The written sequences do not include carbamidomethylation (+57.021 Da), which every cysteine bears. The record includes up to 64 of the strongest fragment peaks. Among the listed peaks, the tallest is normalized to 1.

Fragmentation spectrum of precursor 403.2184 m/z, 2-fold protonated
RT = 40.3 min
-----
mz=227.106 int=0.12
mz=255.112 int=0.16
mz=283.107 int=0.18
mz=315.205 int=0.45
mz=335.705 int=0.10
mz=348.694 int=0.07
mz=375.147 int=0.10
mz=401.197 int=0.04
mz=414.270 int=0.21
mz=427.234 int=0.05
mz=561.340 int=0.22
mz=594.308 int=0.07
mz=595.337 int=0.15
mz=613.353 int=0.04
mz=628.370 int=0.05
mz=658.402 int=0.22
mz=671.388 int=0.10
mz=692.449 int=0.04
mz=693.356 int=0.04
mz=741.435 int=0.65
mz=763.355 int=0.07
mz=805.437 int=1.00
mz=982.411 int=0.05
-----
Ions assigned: 315.205 -> y3 +PAK, 414.270 -> y4 +V, 561.340 -> y5 +F, 658.402 -> y6 +P, 427.234 -> b4-CH4SO
Sequence: M[+15.9949]PFVPAK (confident, 99%)
Mods: oxidation on M1
Elemental formula: C38H60N8O9S
Calculated mass: 804.4204 Da
From protein: Aminomethyltransferase (amt.L, Q0IH11)
Protein's organism: Xenopus laevis

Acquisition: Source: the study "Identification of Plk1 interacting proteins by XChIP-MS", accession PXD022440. Sample from Xenopus laevis. Conditions of this sample: material: chromatin immunoprecipitate from sperm nuclei replicated in egg extract; extract: formaldehyde cross-linked chromatin immunoprecipitation, in-gel tryptic digest. Cleaved with trypsin. Source instrument: TripleTOF 4600.